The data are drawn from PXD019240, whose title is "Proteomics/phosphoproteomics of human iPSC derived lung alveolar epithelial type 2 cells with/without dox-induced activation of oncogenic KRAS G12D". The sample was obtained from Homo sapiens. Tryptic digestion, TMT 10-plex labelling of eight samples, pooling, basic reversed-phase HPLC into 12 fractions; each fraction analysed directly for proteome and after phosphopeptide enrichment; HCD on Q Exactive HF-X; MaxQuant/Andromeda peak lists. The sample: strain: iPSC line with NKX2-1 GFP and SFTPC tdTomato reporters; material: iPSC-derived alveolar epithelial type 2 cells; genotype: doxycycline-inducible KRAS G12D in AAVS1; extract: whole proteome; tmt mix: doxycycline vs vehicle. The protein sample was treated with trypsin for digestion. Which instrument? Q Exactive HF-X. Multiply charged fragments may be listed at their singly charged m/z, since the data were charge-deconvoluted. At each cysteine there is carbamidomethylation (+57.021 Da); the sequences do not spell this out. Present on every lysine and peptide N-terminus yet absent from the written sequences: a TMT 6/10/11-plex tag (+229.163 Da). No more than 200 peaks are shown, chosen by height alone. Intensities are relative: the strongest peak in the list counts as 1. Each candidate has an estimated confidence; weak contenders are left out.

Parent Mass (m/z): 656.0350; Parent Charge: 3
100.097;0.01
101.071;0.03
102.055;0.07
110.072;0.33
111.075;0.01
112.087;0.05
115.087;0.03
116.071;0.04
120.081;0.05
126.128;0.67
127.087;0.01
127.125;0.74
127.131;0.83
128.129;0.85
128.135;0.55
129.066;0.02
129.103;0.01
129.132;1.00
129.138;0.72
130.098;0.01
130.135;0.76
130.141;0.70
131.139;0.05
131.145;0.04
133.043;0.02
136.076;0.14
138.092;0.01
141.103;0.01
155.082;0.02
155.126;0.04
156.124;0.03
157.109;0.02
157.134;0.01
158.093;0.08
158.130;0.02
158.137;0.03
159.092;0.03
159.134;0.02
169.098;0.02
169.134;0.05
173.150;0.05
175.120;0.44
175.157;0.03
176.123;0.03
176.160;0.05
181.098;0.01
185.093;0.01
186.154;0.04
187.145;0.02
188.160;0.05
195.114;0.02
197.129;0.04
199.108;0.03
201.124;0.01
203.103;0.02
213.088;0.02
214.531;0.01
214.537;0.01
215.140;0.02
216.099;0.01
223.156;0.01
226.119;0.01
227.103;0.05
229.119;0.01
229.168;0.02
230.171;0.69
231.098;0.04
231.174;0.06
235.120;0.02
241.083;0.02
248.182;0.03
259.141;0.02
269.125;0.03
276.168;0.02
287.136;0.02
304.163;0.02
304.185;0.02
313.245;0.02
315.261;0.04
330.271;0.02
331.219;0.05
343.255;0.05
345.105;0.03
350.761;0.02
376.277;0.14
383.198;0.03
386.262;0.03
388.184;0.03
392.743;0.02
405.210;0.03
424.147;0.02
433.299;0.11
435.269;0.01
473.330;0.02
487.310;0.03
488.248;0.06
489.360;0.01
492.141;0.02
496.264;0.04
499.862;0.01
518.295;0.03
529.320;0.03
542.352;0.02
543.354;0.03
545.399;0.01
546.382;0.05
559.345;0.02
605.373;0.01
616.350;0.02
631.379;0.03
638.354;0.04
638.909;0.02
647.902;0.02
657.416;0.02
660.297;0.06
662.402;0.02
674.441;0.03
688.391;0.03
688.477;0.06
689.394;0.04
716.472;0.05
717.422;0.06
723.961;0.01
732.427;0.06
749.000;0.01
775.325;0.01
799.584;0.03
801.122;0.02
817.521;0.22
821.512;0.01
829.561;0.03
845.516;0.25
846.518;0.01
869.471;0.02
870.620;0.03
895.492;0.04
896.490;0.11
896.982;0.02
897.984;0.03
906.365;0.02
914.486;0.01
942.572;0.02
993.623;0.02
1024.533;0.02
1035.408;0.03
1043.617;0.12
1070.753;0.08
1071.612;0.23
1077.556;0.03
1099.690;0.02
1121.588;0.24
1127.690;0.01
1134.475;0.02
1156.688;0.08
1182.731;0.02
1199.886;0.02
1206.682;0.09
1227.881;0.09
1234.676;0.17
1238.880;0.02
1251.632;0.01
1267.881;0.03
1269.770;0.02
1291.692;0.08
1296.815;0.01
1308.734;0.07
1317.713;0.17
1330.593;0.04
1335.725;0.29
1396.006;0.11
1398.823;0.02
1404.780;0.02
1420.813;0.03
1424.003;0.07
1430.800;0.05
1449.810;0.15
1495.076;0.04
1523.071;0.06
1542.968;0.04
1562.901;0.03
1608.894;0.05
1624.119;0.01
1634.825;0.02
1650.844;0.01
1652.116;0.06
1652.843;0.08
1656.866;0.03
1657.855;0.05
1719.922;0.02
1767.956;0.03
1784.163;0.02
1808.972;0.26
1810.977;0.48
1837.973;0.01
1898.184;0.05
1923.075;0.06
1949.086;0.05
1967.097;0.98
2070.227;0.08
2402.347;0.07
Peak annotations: y1 +R 175.120 | y2 +E 304.163 | y3 +T 405.210 | y4 +L 518.295 | y5 +L 631.379 | y6 +T 732.427 | y7 +Y 895.492 | y8 +E 1024.533 | y9 +P 1121.588 | b2 +EK 716.472 | b3 +E 845.516 | b4 +P 942.572 | b5 +E 1071.612 | b6 +Y 1234.676 | b7 +T 1335.725 | b11²⁺ 896.490 | y1-H2O 157.109 | y1-NH3 158.093 | y2-NH3 287.136 | y3-NH3 388.184 | b7-H2O 1317.713 | b8-H2O 1430.800 | a1 331.219 | a2 688.477 | a3 817.521 | a5 1043.617 | a6 1206.682 | immonium E 102.055 | immonium R-NH3 112.087 | immonium Y 136.076 | cleaved tag 230.171 | reporter ion 126.128 | reporter ion 127.125 | reporter ion 127.131 | reporter ion 128.129 | reporter ion 128.135 | reporter ion 129.132 | reporter ion 129.138 | reporter ion 130.135 | reporter ion 130.141 | reporter ion 131.139 | reporter ion 131.145 | y1 13C 176.123 | cleaved tag 13C 231.174 | b3 13C 846.518
Leading candidate: EKEPEYTLLTER (confidence 0.99)
Modifications: only the fixed ones; Matched intensity: 61%; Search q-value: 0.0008